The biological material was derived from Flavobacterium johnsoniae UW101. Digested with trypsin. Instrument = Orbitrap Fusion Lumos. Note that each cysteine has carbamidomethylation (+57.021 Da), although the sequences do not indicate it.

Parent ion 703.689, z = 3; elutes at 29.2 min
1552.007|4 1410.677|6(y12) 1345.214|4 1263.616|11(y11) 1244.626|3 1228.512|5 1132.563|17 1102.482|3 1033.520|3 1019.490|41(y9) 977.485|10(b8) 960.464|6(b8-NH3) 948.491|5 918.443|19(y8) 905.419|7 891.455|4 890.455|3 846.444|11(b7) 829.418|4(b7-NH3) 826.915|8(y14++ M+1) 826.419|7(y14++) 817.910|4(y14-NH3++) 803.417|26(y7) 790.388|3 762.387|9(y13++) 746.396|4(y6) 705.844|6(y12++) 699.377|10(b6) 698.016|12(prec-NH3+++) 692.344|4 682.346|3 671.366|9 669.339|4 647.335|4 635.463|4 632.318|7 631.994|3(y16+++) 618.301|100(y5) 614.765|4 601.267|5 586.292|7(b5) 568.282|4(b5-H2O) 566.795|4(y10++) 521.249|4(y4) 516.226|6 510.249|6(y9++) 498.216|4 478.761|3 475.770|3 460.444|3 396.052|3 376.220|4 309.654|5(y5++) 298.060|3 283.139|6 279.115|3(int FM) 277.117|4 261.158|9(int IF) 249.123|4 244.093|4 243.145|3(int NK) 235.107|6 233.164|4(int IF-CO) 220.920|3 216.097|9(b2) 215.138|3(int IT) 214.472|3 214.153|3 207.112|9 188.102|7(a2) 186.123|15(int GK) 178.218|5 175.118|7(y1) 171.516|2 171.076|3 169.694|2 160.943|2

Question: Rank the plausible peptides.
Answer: NTNKQIFMITDGKPSCVR 99%